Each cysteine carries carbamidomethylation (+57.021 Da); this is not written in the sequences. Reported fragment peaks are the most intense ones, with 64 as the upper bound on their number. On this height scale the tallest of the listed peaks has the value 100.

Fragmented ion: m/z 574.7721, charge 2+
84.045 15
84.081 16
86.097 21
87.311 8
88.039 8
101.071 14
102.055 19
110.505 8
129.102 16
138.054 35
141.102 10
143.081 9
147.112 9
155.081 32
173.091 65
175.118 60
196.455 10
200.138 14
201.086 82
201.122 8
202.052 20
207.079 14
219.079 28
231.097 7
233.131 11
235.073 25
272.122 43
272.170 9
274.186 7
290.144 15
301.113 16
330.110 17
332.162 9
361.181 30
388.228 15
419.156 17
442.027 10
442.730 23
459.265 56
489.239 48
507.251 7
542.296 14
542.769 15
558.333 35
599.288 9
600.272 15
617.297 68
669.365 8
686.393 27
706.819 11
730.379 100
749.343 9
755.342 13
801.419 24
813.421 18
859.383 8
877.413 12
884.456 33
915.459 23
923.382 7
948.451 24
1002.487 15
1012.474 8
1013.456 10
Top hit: AEAM(ox)LQQADR
Confidence: 99%
Modified residues: oxidation on M4
Formula: C45H77N15O18S
Calculated monoisotopic mass: 1147.5292 Da
Mass error: +0.4 ppm
Backbone bonds with an ion: 8 of 9
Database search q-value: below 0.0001
From protein: Plastin-3 (PLS3, A0A671X3I5)
Position in protein: 336-345
Neutral mass: 1147.530 Da
Order taken from the database: A1-E2
Assigned peaks: 84.05 (imm(E-18)); 86.10 (imm(L/I)); 88.04 (imm(D)); 101.07 (imm(Q)); 102.06 (imm(E)); 173.09 (a2); 175.12 (y1); 201.09 (b2); 219.08 (int. AM(ox)); 272.12 (b3); 290.14 (y2); 332.16 (int. AM(ox)L); 361.18 (y3); 419.16 (b4); 489.24 (y4); 542.77 (p-64^2); 599.29 (y5-18); 600.27 (y5-17); 617.30 (y5); 730.38 (y6); 813.42 (y7-64); 877.41 (y7); 884.46 (y8-64); 948.45 (y8)
Probably mixed in: M(ox)SNDQVANVR (2+), giving 235.07 (b2); 274.19 (y2); 388.23 (y3); 459.27 (y4); 558.33 (y5); 686.39 (y6); 801.42 (y7); 915.46 (y8); 1002.49 (y9)

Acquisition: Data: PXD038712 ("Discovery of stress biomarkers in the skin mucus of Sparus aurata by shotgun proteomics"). Material from Sparus aurata was analysed. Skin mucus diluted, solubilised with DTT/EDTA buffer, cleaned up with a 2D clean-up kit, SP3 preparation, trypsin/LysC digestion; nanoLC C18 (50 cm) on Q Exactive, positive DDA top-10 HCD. The protease here was trypsin. Mass spectrometer used: Q Exactive.